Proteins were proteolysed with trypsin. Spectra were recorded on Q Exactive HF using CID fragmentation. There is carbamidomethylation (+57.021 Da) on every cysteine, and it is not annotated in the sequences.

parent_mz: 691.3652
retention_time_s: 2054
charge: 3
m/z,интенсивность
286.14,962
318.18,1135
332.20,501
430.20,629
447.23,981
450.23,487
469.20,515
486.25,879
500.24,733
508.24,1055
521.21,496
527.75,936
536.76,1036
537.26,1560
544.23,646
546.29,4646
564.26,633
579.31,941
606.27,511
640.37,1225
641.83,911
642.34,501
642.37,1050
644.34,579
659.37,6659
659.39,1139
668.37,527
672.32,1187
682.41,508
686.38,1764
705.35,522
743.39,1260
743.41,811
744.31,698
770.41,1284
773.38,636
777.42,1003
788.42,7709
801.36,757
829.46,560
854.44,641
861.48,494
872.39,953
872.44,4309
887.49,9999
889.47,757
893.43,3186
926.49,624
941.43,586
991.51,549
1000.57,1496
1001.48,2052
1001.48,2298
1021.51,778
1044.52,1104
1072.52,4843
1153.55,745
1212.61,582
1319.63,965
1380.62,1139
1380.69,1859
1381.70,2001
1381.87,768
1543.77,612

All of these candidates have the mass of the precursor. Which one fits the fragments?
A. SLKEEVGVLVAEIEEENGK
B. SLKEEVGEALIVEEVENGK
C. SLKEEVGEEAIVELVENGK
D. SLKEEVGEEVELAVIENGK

C, which is SLKEEVGEEAIVELVENGK.

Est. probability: 99%
Marked peaks: {"286.14": "int. EVG", "318.18": "y3", "527.75": "b10-18^2+", "536.76": "b10^2+", "546.29": "y5", "642.34": "y6-17", "659.37": "y6", "686.38": "b6", "743.39": "b7", "770.41": "y7-18", "788.42": "y7", "872.44": "b8", "887.49": "y8", "1000.57": "y9", "1001.48": "b9", "1044.52": "a10", "1072.52": "b10"}